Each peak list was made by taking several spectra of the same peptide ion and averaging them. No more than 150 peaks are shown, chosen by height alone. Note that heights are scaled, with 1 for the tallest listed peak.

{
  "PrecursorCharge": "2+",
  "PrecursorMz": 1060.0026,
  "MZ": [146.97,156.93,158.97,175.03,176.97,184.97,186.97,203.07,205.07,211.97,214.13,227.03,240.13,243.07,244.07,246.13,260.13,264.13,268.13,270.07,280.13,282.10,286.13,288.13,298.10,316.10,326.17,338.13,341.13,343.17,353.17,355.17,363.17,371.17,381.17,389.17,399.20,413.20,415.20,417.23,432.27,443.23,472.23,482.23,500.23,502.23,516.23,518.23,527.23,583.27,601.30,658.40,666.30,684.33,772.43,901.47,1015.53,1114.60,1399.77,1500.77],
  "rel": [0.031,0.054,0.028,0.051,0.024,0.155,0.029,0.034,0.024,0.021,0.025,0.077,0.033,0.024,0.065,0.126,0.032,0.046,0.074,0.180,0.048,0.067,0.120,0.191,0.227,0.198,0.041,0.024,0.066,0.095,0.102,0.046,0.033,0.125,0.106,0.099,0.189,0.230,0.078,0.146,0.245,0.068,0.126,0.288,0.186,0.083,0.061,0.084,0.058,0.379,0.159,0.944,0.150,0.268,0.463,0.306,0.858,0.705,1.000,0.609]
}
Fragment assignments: 1399.77 (y12), 658.40 (y5), 1015.53 (y8), 1114.60 (y9), 1500.77 (y13), 772.43 (y6), 901.47 (y7), 432.27 (y3), 298.10 (b2-H2O), 316.10 (b2), 288.13 (a2), 399.20 (b3-H2O), 500.23 (b4-H2O), 601.30 (b5-H2O), 417.23 (b3), 246.13 (y2), 389.17 (a3), 518.23 (b4), 415.20 (y3-NH3)
Ranked matches:
1. EWTTTTGEVVNENPEWVK (prob. 99%)
Modified residues: none | Intensity explained: 65% | Backbone bonds with an ion: 12 of 17 | From protein: Soluble calcium-activated nucleotidase 1 (Cant1, Q8K4Y7) | Residues: 234-251 | Species: Rattus norvegicus | Order not shown by the fragments: E1-W2, G7-V9, P14-E15, V17-K18

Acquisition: Sample from Rattus norvegicus. Dissociation method: CID. Fragment tolerance: 0.5 m/z.